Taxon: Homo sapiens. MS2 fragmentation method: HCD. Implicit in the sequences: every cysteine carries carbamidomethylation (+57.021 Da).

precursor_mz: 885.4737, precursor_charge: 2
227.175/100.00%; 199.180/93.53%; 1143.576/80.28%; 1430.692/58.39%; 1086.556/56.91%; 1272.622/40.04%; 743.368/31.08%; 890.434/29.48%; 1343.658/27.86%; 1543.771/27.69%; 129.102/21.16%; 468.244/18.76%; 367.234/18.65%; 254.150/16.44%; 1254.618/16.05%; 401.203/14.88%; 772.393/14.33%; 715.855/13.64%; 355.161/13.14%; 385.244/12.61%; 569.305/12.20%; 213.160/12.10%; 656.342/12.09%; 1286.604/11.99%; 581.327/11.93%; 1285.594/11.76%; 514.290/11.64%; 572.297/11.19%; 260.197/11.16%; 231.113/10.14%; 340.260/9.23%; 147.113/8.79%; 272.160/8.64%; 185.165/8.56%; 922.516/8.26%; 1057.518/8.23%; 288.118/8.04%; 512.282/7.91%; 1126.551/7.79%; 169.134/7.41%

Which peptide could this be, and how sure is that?
IIISAEGPVFSSGHDLK
Est. probability: 99%
Other candidates: none

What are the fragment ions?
{"y1-18": 129.102, "y1": 147.113, "a2": 199.180, "b2": 227.175, "internal GPV": 254.150, "y2": 260.197, "internal ISA": 272.160, "internal SAE": 288.118, "b3": 340.260, "internal AEGP": 355.161, "internal IISA": 385.244, "internal ISAE": 401.203, "y4": 512.282, "y5": 569.305, "y11^2+": 572.297, "y6": 656.342, "y14^2+": 715.855, "y7": 743.368, "y15^2+": 772.393, "y8": 890.434, "y10": 1086.556, "y11-17": 1126.551, "y11": 1143.576, "y12-18": 1254.618, "y12": 1272.622, "y13": 1343.658, "y14": 1430.692, "y15": 1543.771}

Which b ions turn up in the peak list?
b2 and b3.

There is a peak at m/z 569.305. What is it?
That peak, m/z 569.305, is y5: the last 5 residues (GHDLK), charge 1+.

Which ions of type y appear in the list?
y1, y2, y4, y5, y6, y7, y8, y10, y11, y12, y13, y14 and y15.